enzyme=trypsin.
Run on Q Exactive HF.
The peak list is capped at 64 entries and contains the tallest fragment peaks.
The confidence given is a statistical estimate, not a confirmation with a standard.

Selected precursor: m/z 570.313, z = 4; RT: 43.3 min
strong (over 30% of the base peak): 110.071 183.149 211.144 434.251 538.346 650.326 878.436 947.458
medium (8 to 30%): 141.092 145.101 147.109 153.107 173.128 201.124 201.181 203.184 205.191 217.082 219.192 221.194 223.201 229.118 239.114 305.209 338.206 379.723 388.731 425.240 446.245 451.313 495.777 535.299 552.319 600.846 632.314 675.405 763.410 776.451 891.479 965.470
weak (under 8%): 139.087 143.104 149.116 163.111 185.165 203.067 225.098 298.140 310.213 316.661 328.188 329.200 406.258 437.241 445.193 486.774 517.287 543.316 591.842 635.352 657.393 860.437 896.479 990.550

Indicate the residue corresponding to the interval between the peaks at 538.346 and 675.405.
The gap is 137.059, which matches histidine (H), residue mass 137.059.

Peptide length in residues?
Length: 15 residues.

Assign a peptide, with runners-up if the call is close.
(itraq8)-ETN(deam)LDSLPLVDTHSK(itraq8)
Assignment confidence: near certain

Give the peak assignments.
y1 at 451.313, y2 at 538.346, y3 at 675.405, y3^2 at 338.206, y4 at 776.451, y4^2 at 388.731, y5 at 891.479, y5^2 at 446.245, y6 at 990.550, y6^2 at 495.777, y7^2 at 552.319, y8^2 at 600.846, y9^2 at 657.393, b1 at 434.251, b2 at 535.299, b3 at 650.326, b4 at 763.410, b5 at 878.436, b6 at 965.470, y3-18^2 at 329.200, y4-18^2 at 379.723, y5-18^2 at 437.241, y6-18^2 at 486.774, y7-18^2 at 543.316, y8-18^2 at 591.842, b2-18 at 517.287, b3-18 at 632.314, b6-18 at 947.458, a1 at 406.258, SL-28 internal at 173.128, LP-28 internal at 183.149, SL internal at 201.124, DS internal at 203.067, LP internal at 211.144, TN(deam) internal at 217.082, HS internal at 225.098, N(deam)L internal at 229.118, TH internal at 239.114, PLV internal at 310.213, PLVD internal at 425.240, TN(deam)LD internal at 445.193, immonium H at 110.071, intact tag at 305.209